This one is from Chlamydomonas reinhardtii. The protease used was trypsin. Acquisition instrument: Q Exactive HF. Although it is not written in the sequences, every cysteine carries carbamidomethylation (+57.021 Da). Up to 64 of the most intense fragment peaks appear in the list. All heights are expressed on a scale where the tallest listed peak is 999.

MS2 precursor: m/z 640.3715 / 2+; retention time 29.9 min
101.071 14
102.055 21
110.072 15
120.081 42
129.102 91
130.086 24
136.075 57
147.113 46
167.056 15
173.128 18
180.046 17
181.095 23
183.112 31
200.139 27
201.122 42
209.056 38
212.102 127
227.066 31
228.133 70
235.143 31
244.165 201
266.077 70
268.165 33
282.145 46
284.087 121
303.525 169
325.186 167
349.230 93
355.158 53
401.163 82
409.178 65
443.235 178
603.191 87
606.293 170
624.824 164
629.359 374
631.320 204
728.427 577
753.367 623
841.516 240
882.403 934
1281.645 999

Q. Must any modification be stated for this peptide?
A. No, there is none to report.

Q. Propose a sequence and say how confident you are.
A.
  LNPNIVGQSIPK (confidence 0.99)

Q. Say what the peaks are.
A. y7 728.427, y6 629.359, y8 841.516, y2 244.165, b3 325.186, y1-H2O 129.102, b2 228.133, y1 147.113, a2 200.139, y1-NH3 130.086, imm. Q 101.071

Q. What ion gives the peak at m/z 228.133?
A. Peak m/z 228.133 -> b2: the first 2 residues (LN), charge 1+.